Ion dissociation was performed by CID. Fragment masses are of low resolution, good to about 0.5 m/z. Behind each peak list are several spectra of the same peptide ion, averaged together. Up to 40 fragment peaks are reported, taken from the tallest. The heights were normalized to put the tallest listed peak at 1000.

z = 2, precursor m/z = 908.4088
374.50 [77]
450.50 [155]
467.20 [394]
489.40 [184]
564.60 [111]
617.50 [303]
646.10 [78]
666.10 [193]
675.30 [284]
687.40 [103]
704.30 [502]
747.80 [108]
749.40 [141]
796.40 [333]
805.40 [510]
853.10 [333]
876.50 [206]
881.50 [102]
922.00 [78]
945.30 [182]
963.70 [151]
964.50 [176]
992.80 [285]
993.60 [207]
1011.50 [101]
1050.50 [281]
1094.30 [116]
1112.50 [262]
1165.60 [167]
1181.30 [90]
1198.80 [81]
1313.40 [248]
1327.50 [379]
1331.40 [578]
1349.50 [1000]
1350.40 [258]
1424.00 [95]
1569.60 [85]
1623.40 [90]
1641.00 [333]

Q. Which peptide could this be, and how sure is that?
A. Q[-17.0265]LNQPSDSSATSGADQAR (confidence 99%)

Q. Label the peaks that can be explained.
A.
y3	374.50
b4	467.20
y4	489.40
y6	617.50
y14++	675.30
y7-NH3	687.40
y7	704.30
b7-NH3	749.40
y16++	796.40
y8	805.40
y17++	853.10
y9	876.50
y10	963.70
b10	1011.50
y11	1050.50
b11-H2O	1094.30
b11	1112.50
y12	1165.60
b14	1327.50
y14	1349.50
y14 isotope	1350.40

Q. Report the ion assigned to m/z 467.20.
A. The peak at m/z 467.20 comes from b4, that is, the first 4 residues (QLNQ), charge 1+.

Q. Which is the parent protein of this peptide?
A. Small glutamine-rich tetratricopeptide repeat-containing protein 2 (sgt2, O13797), residues 197 to 214.

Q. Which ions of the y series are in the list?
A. y3, y4, y6, y7, y8, y9, y10, y11, y12, y14, y16 and y17.